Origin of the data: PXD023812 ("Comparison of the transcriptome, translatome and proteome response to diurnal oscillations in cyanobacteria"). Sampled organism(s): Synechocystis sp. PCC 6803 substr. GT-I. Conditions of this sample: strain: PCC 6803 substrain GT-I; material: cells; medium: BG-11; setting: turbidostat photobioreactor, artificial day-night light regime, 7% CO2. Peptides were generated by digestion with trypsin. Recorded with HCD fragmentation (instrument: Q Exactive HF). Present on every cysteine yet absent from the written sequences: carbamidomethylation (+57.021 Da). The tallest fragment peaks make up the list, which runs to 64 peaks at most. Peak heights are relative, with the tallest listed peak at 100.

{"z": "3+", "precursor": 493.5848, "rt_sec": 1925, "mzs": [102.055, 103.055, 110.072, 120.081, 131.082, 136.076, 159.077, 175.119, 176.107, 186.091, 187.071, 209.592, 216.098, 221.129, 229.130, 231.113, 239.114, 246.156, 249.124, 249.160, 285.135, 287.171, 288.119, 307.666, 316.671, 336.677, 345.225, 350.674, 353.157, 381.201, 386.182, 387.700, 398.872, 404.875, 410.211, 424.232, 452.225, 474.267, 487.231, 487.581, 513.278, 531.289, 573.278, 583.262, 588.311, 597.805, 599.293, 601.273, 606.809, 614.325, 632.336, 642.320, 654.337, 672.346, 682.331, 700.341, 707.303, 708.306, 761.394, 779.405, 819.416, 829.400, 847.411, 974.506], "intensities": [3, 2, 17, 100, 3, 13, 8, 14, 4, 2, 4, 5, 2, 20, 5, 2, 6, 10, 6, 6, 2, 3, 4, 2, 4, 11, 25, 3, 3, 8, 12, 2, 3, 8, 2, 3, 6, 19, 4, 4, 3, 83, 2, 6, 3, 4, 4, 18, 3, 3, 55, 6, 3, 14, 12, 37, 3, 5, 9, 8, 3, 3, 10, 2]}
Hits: {"TFHTGGVFTGEVAR": "high, 99%"}
Mods: none
Calculated mass: 1477.7314 Da
Error: +0.8 ppm
Matched intensity: 85%
Cleavages seen: 11 of 13
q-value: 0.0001
Source protein: DNA-directed RNA polymerase subunit beta' (rpoC2, P73334)
Protein positions: 332-345
Neutral mass: 1477.733 Da
Stretches of unproven order: T1-F2
Fragment matches: 102.055 [Imm-E], 110.072 [Imm-H], 120.081 [Imm-F], 131.082 [internal TG-CO], 159.077 [internal TG], 175.119 [y1], 187.071 [internal GE], 216.098 [internal TGG], 221.129 [a2], 229.130 [y2-NH3], 231.113 [b2-H2O], 239.114 [internal HT], 246.156 [y2], 249.124 [b2], 285.135 [internal FH], 288.119 [internal TGE], 307.666 [y6-H2O²⁺], 316.671 [y6²⁺], 345.225 [y3], 350.674 [b7²⁺], 353.157 [internal HTGG], 381.201 [y7-H2O²⁺], 386.182 [b3], 474.267 [y4], 487.231 [b4], 487.581 [p-H2O³⁺], 513.278 [y5-H2O], 531.289 [y5], 573.278 [a6], 583.262 [b6-H2O], 601.273 [b6], 606.809 [y12-H2O²⁺], 614.325 [y6-H2O], 632.336 [y6], 672.346 [a7], 682.331 [b7-H2O], 700.341 [b7], 761.394 [y7-H2O], 779.405 [y7], 819.416 [a8], 829.400 [b8-H2O], 847.411 [b8], 974.506 [y10-H2O]